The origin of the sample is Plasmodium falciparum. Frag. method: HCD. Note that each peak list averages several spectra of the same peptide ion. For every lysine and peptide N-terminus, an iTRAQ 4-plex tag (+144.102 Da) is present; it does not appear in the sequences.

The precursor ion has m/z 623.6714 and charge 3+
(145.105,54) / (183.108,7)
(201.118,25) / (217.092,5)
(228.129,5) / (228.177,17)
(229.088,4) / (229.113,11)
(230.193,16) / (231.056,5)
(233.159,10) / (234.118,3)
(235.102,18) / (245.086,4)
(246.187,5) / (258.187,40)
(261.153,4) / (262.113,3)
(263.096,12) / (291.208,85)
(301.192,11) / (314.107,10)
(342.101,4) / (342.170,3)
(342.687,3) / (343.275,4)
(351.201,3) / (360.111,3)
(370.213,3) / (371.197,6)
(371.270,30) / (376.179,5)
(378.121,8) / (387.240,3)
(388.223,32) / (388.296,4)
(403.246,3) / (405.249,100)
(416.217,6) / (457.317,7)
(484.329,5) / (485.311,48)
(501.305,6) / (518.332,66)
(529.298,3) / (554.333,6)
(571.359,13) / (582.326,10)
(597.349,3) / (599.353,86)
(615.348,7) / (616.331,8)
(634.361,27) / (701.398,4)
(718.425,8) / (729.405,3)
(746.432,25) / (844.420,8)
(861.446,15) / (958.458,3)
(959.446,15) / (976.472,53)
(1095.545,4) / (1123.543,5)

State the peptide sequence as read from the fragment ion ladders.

Neutral mass 1867.992 Da (precursor m/z 623.6714, 3+).

y ions, from the C-terminus, starting at water plus a proton (19.018):
y1 291.208: +272.190 = K(+144.10)
y2 405.249: +114.041 = N
y3 518.332: +113.083 = L/I
From the final y ion to the full peptide (MH+): 1350.67 = a gap of unknown composition

Reading from the N-terminal end, the b series starts at a proton (1.007):
b1 258.187: +257.180 = L/I with the terminal +144.10
b2 371.270: +113.083 = L/I
b3 485.311: +114.041 = N
b4 599.353: +114.042 = N
b5 746.432: +147.079 = F
b6 861.446: +115.014 = D
b7 976.472: +115.026 = D
b8 1123.543: +147.071 = F

Joining the ladders at b 1123.543 and y 518.332: 228.13 = a gap of unknown composition

Sequence with mass gaps: LLNNFDDF<gap 228.13>LNK. L stands for leucine or isoleucine, which have the same mass.

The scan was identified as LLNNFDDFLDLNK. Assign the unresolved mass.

228.13: LD, 228.111 by calculation
Calculated mass 1867.992 Da; observed 1867.992 Da.

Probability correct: 99%
Ions assigned:
145.105 intact tag
201.118 int(LD-CO)
228.129 int(LN)
229.088 int(NN)
229.113 int(LD)
230.193 a1
231.056 int(DD)
233.159 int(FL-CO)
234.118 int(NF-CO)
235.102 int(FD-CO)
258.187 b1
261.153 int(FL)
262.113 int(NF)
263.096 int(FD)
291.208 y1
342.170 int(LNN)
343.275 a2
371.270 b2
376.179 int(DFL)
378.121 int(FDD)
387.240 y2-H2O
388.223 y2-NH3
405.249 y2
457.317 a3
485.311 b3
501.305 y3-NH3
518.332 y3
571.359 a4
582.326 b4-NH3
599.353 b4
615.348 y4-H2O
616.331 y4-NH3
718.425 a5
729.405 b5-NH3
746.432 b5
844.420 b6-NH3
861.446 b6
958.458 b7-H2O
959.446 b7-NH3
976.472 b7
1095.545 a8
1123.543 b8